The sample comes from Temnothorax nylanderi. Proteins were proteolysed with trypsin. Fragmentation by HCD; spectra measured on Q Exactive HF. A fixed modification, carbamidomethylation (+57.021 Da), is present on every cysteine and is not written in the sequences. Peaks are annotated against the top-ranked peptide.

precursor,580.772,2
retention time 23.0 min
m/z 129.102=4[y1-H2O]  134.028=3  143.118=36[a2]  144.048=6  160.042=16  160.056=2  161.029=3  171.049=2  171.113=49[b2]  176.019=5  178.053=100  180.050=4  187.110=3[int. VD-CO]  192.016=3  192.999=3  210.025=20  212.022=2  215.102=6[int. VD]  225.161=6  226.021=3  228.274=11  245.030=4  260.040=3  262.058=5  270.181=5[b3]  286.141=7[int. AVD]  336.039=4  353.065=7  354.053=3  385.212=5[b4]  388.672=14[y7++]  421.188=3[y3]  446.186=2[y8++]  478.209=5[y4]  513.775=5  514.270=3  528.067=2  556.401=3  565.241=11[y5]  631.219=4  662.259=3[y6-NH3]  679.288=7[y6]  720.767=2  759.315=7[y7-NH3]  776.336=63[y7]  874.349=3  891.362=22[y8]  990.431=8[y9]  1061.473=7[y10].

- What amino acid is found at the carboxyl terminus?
  Residue: lysine (K).

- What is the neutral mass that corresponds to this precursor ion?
  First m/z − 1.00728, then × 2: 1159.529 Da.

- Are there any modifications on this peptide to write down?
  No reportable modification.

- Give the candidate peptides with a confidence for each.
  - VAVDPNSGCNK 99%

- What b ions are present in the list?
  b2, b3 and b4.